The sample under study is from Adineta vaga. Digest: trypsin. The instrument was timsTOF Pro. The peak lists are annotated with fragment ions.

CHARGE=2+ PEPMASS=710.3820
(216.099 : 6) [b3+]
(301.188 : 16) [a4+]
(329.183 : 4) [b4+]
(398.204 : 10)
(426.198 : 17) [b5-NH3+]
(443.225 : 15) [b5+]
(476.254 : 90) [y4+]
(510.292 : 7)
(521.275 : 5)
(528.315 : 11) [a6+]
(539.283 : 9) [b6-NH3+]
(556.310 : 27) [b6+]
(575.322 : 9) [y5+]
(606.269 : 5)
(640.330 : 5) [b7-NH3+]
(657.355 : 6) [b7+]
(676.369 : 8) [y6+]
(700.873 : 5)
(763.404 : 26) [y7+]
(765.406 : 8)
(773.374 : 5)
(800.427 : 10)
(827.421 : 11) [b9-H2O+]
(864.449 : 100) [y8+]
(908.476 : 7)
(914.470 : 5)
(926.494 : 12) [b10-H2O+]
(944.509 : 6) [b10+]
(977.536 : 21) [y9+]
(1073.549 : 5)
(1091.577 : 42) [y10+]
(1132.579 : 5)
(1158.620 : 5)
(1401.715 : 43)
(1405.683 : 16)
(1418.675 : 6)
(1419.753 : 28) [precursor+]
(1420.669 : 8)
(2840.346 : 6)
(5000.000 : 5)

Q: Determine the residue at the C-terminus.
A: Residue: lysine (K).

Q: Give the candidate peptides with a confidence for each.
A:
#1 TGGINITSTVPMTK (0.99)